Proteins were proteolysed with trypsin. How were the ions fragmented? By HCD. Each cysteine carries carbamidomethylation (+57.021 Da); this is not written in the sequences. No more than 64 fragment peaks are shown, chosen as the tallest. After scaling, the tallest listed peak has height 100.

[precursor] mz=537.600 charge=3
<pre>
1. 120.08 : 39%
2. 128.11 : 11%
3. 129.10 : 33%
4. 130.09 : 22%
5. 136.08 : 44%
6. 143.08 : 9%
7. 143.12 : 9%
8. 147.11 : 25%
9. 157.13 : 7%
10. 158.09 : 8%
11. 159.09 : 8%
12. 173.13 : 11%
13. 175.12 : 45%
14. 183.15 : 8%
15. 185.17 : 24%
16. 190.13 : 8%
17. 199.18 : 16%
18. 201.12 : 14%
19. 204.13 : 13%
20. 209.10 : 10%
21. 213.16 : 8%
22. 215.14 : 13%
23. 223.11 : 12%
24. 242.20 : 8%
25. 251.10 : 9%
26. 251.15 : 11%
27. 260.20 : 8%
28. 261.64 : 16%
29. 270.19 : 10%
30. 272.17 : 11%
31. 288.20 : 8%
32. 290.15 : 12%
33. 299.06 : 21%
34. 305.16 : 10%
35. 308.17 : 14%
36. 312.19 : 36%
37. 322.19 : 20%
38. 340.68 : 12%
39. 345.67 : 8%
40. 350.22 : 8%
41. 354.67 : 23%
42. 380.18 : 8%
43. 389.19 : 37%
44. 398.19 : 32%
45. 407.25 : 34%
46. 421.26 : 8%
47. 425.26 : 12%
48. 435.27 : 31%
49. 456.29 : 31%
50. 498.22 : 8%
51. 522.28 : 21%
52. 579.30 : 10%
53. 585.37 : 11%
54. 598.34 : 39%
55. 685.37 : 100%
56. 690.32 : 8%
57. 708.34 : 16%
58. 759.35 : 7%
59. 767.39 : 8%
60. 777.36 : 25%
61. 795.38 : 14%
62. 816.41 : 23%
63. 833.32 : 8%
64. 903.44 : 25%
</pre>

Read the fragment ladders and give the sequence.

The 3+ precursor at m/z 537.600 corresponds to a neutral mass of 1609.778 Da.

y series from the C-terminal end, starting value H2O + H+ (19.018):
y1 175.12: +156.10 = R
y2 322.19: +147.07 = F
y3 435.27: +113.08 = L/I
y4 598.34: +163.07 = Y
y5 685.37: +87.03 = S
y6 816.41: +131.04 = M
y7 903.44: +87.03 = S
Taking the last y ion from MH+ leaves 707.35 = a stretch of undetermined residues

Series: b; read from: N-terminus; start: a proton (1.007):
b2 270.19: +269.18 = possibly L/I + R (order not shown)
b3 407.25: +137.06 = H
b4 522.28: +115.03 = possibly D
b5 579.30: +57.02 = G
b6 708.34: +129.04 = E
b7 795.38: +87.04 = S

That gives (269.18 Da)H(115.03 Da)GESMSYLFR; these steps do not settle the rest. L is written for L/I.

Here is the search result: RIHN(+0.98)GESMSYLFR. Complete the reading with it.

The gap of 269.18 is RI, calculated 269.185.
The gap of 115.03 is N(+0.98), calculated 115.027.
Whole peptide: calculated 1609.767 Da, measured 1609.778.

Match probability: 0.90
Annotated peaks:
175.12 → y1
322.19 → y2
435.27 → y3
598.34 → y4
685.37 → y5
816.41 → y6
903.44 → y7
270.19 → b2
407.25 → b3
204.13 → b3 2+
522.28 → b4
261.64 → b4 2+
579.30 → b5
290.15 → b5 2+
708.34 → b6
354.67 → b6 2+
795.38 → b7
398.19 → b7 2+
158.09 → y1-NH3
305.16 → y2-NH3
345.67 → b6-H2O 2+
777.36 → b7-H2O
389.19 → b7-H2O 2+
498.22 → b9-H2O 2+
242.20 → a2
767.39 → a7
223.11 → internal SY-CO
251.10 → internal SY
251.15 → internal IH
120.08 → F immonium
136.08 → Y immonium